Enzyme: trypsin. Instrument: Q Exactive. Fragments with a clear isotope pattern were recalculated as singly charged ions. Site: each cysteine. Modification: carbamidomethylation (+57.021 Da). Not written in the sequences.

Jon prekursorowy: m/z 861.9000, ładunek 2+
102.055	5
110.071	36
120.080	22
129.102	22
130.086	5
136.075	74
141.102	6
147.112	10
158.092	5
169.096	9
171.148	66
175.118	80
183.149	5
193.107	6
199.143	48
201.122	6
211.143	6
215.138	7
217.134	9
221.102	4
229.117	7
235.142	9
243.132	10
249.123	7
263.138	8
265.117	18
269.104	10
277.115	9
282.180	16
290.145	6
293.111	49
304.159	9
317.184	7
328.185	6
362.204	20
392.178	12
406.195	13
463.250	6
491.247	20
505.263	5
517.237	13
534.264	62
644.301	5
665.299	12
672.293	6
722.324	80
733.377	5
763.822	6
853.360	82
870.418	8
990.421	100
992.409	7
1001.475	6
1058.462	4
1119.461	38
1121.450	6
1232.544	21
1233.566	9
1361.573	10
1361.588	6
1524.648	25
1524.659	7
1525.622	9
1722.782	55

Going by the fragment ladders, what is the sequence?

The uncharged mass of the precursor at m/z 861.9000 (2+) is 1721.785 Da.

The y-ion series, read from the C-terminus, with a start of 19.018 (water plus a proton):
y1 175.118: +156.100 = R
y2 290.145: +115.027 = D
y4 534.264: +244.119 = a gap (could be F + P, or L/I + M, in either order)
y5 665.299: +131.035 = M
y6 722.324: +57.025 = G
y7 853.360: +131.036 = M
y8 990.421: +137.061 = H
y9 1119.461: +129.040 = E
y10 1232.544: +113.083 = L/I
y11 1361.588: +129.044 = E
y12 1524.659: +163.071 = Y
Subtracting the last y ion from MH+: 198.13 = maybe V + V

b ladder (N-terminus first), start = proton (1.007):
b2 199.143: +198.136 = maybe V + V
b3 362.204: +163.061 = Y
b4 491.247: +129.043 = E
b6 733.377: +242.130 = a gap (could be E + L/I, or K + N, in either order)
b7 870.418: +137.041 = H
b8 1001.475: +131.057 = M

Together the steps give [198.136 Da]YELEHMGM[244.119 Da]DR, with each open stretch written as its mass. Read L as L or I.

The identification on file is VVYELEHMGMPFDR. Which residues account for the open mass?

198.136: VV, 198.137 by calculation
244.119: PF, 244.121 by calculation
The peptide's calculated mass is 1721.791 Da.

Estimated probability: 99%
Peak labels:
immonium E	102.055
immonium H	110.071
immonium F	120.080
immonium Y	136.075
y1-NH3	158.092
a2	171.148
y1	175.118
b2	199.143
EL-CO internal	215.138
VY-CO internal	235.142
EL internal	243.132
VY internal	263.138
YE-CO internal	265.117
HM internal	269.104
y2	290.145
YE internal	293.111
b3	362.204
VYE internal	392.178
YEL internal	406.195
a4	463.250
b4	491.247
VYEL internal	505.263
y4-NH3	517.237
y4	534.264
y5	665.299
y11-H2O++	672.293
y6	722.324
b6	733.377
y7	853.360
b7	870.418
y8	990.421
b8	1001.475
y9	1119.461
y10	1232.544
y11	1361.588
y12	1524.659
parent	1722.782